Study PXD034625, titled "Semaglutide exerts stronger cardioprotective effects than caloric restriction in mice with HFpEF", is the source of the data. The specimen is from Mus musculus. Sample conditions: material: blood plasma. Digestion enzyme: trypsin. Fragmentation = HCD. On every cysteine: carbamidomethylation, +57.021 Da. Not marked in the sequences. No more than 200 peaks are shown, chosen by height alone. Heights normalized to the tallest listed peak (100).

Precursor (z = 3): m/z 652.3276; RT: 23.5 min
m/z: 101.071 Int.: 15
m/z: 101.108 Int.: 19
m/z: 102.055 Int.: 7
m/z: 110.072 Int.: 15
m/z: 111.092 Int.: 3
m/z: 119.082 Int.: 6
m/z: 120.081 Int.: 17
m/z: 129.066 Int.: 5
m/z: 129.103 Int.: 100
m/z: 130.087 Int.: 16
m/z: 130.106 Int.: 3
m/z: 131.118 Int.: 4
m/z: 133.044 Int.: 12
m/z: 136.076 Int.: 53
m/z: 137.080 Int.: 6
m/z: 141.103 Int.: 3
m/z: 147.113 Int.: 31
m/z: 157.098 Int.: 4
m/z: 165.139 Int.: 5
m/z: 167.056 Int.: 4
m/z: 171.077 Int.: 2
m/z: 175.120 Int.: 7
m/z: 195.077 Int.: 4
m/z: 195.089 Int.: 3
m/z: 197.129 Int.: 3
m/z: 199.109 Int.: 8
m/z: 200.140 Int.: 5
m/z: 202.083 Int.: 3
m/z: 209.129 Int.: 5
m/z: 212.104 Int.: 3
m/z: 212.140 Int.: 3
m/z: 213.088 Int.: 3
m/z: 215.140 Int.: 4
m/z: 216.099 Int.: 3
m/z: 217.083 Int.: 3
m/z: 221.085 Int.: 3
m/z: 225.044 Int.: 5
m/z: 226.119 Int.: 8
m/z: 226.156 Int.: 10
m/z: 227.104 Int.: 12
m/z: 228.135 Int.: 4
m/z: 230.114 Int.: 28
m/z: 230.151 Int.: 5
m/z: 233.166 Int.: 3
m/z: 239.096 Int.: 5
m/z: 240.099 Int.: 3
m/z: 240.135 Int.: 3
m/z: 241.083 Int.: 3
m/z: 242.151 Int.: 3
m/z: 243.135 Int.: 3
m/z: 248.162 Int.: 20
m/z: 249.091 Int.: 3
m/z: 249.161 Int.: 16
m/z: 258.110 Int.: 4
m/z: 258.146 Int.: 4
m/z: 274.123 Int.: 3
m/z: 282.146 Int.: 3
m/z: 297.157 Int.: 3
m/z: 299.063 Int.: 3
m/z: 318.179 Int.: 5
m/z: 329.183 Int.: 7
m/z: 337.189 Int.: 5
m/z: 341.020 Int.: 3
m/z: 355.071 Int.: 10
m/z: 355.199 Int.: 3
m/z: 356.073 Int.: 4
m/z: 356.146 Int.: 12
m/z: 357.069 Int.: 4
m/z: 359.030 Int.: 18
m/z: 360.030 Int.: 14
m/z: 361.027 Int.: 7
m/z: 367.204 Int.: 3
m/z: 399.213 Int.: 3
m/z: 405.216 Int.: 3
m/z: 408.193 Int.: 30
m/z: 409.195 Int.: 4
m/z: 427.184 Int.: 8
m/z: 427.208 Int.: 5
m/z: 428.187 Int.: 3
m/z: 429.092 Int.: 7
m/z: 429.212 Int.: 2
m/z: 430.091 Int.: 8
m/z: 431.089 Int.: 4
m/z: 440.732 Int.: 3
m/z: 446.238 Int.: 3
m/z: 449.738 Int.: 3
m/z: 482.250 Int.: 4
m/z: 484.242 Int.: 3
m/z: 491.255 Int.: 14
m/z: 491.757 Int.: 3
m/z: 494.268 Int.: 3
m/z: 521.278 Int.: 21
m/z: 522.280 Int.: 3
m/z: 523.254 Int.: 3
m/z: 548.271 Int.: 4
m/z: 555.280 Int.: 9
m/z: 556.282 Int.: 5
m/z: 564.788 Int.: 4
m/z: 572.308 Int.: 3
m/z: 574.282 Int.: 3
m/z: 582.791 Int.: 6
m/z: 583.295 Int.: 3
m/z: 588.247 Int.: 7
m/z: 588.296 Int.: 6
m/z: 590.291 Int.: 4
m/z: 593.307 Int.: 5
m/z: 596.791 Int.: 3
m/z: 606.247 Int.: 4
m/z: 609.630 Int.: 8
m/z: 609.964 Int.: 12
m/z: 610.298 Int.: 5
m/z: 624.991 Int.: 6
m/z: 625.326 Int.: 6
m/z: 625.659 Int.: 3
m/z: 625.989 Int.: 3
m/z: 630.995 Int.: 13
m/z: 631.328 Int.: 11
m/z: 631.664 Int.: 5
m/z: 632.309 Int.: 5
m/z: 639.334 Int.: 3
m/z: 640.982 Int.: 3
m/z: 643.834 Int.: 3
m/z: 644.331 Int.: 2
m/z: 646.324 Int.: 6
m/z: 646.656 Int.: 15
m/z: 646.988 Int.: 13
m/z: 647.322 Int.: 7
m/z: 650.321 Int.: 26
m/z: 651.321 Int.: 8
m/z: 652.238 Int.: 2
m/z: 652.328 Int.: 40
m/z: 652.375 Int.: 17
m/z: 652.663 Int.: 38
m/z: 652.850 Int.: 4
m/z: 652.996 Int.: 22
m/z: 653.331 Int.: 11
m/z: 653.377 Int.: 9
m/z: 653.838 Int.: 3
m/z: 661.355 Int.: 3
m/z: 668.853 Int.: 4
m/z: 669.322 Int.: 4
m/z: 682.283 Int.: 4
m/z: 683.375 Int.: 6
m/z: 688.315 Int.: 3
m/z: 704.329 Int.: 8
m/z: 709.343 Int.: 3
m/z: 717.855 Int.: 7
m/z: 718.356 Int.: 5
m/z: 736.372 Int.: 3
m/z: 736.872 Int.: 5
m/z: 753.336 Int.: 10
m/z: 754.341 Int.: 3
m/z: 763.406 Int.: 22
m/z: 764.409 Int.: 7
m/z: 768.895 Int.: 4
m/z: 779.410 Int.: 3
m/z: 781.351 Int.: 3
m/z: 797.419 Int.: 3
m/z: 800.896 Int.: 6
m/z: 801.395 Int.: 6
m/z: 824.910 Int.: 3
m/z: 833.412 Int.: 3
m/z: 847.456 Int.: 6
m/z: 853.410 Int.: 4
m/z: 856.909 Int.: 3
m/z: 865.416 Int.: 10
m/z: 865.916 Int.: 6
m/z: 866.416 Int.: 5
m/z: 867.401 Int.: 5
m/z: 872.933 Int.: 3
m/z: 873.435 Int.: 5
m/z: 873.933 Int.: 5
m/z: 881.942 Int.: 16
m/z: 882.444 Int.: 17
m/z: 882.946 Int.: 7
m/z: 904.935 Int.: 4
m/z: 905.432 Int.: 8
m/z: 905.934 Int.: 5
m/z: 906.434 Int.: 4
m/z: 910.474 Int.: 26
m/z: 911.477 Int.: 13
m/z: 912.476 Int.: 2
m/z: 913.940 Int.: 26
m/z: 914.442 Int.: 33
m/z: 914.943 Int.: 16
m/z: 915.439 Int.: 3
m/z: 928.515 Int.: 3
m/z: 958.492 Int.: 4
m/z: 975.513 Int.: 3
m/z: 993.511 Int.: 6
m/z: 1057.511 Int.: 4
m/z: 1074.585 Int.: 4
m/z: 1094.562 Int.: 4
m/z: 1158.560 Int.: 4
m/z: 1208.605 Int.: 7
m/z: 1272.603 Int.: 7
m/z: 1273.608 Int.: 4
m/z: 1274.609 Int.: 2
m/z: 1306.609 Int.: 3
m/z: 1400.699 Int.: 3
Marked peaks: 147.113 y1 | 248.162 y2 | 408.193 y3 | 521.278 y4 | 650.321 y5 | 763.406 y6 | 910.474 y7 | 1057.511 y8 | 1158.560 y9 | 1272.603 y10 | 1400.699 y11 | 736.372 y12^2 | 800.896 y13^2 | 865.416 y14^2 | 913.940 y15^2 | 609.630 y15^3 | 226.156 b2 | 355.199 b3 | 484.242 b4 | 555.280 b5 | 683.375 b6 | 797.419 b7 | 399.213 b7^2 | 449.738 b8^2 | 523.254 b9^2 | 596.791 b10^2 | 717.855 b12^2 | 904.935 b15^2 | 129.103 y1-H2O | 130.087 y1-NH3 | 230.151 y2-H2O | 632.309 y5-H2O | 993.511 y8-CH4SO | 1094.562 y9-CH4SO | 1208.605 y10-CH4SO | 768.895 y13-CH4SO^2 | 833.412 y14-CH4SO^2 | 856.909 y14-NH3^2 | 881.942 y15-CH4SO^2 | 905.432 y15-NH3^2 | 209.129 b2-NH3 | 337.189 b3-H2O | 779.410 b7-H2O | 440.732 b8-H2O^2 | 709.343 b12-NH3^2 | 101.108 a1 | 630.995 p-CH4SO^3 | 646.324 p-H2O^3 | 646.656 p-NH3^3 | 652.328 p^3 | 329.183 int EAK | 356.146 int PEE | 427.184 int PEEA | 669.322 int PEEAKN | 102.055 E immonium | 120.081 F immonium | 133.044 C(cam) immonium | 130.106 y1-H2O iso1 | 409.195 y3 iso1 | 428.187 int PEEA iso1 | 522.280 y4 iso1 | 556.282 b5 iso1 | 609.964 y15^3 iso1 | 610.298 y15^3 iso2 | 631.328 p-CH4SO^3 iso1 | 631.664 p-CH4SO^3 iso2 | 646.988 p-NH3^3 iso1 | 647.322 p-NH3^3 iso2 | 651.321 y5 iso1 | 652.663 p^3 iso1 | 652.996 p^3 iso2 | 653.331 p^3 iso3 | 718.356 b12^2 iso1 | 736.872 y12^2 iso1 | 764.409 y6 iso1 | 801.395 y13^2 iso1 | 865.916 y14^2 iso1 | 866.416 y14^2 iso2 | 882.444 y15-CH4SO^2 iso1 | 882.946 y15-CH4SO^2 iso2 | 905.934 y15-NH3^2 iso1 | 906.434 y15-NH3^2 iso2 | 911.477 y7 iso1 | 912.476 y7 iso2 | 914.442 y15^2 iso1 | 914.943 y15^2 iso2 | 915.439 y15^2 iso3 | 1273.608 y10 iso1 | 1274.609 y10 iso2
ID: KPEEAKNTM(+15.99)FLEICTK - very high, 99%
Error: +3.6 ppm
Intensity explained: 60%
Bond coverage: 15 of 15
Protein: Complement C3 (C3, P01027)
Residues: 1376-1391
Organism: Mus musculus
Residues whose order the peaks leave open: none